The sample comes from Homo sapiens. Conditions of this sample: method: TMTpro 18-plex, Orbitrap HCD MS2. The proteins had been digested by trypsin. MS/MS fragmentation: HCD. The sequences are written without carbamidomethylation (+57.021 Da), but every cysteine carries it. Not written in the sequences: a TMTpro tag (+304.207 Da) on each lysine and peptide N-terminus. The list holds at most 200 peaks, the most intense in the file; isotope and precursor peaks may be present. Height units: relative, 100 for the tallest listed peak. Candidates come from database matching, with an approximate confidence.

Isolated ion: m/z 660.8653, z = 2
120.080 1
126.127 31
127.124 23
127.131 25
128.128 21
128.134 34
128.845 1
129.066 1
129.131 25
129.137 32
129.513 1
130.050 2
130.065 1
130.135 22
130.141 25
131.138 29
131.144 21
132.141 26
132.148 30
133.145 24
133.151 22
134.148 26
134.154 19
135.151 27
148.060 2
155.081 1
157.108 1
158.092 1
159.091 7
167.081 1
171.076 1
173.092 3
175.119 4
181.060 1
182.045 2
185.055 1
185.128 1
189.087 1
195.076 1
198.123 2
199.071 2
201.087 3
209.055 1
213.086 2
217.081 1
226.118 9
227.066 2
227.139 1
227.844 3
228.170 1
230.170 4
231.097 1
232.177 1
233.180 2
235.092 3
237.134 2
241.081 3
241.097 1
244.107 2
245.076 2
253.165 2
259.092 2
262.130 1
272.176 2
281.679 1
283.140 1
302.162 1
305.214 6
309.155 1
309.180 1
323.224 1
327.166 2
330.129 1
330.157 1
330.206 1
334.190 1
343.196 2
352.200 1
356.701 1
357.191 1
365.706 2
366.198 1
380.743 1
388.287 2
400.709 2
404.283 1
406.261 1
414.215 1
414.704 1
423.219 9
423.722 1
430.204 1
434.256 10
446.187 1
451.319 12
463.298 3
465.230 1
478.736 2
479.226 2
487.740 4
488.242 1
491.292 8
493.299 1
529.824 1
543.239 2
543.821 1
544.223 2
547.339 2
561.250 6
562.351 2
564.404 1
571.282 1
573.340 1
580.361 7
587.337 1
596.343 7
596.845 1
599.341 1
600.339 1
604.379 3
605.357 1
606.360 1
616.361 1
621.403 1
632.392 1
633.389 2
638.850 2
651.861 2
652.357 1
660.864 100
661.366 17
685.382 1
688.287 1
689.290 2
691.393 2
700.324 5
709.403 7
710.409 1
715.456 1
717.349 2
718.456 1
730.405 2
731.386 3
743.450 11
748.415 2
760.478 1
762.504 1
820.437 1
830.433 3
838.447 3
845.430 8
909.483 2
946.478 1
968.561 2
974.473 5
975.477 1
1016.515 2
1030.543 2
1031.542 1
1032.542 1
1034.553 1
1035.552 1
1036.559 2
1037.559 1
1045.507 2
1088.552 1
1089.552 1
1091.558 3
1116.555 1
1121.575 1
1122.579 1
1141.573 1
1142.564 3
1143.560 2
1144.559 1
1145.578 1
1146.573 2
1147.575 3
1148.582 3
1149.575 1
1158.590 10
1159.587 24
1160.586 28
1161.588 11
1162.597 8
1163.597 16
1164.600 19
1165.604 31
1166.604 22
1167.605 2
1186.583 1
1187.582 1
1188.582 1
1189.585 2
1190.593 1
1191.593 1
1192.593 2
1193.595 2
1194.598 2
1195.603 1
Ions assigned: [(148.060, "y1"), (235.092, "y2"), (561.250, "y5"), (717.349, "y6"), (830.433, "y7"), (491.292, "b1"), (604.379, "b2"), (760.478, "b3"), (493.299, "b5++"), (543.821, "b6++"), (587.337, "b7++"), (130.050, "y1-H2O"), (217.081, "y2-H2O"), (446.187, "y4-H2O"), (543.239, "y5-H2O"), (544.223, "y5-NH3"), (700.324, "y6-NH3"), (743.450, "b3-NH3"), (968.561, "b5-NH3"), (463.298, "a1"), (651.861, "precursor-H2O++"), (660.864, "precursor++"), (159.091, "immonium W"), (305.214, "whole tag"), (126.127, "reporter ion"), (127.124, "reporter ion"), (127.131, "reporter ion"), (128.128, "reporter ion"), (128.134, "reporter ion"), (129.131, "reporter ion"), (129.137, "reporter ion"), (130.135, "reporter ion"), (130.141, "reporter ion"), (131.138, "reporter ion"), (131.144, "reporter ion"), (132.141, "reporter ion"), (132.148, "reporter ion"), (133.145, "reporter ion"), (133.151, "reporter ion"), (134.148, "reporter ion"), (134.154, "reporter ion"), (135.151, "reporter ion"), (652.357, "precursor-H2O++ isotope"), (661.366, "precursor++ isotope")]
Proposed sequence: WIRPQTSE, good
Molecular formula: C53[13C]7H94N14[15N]2O17
Error: +0.2 ppm
Share of listed intensity explained: 59%
Cleavages seen: 6 of 7
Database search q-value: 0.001
Precursor neutral mass: 1319.716 Da
Residues the ladder does not order: P4-Q5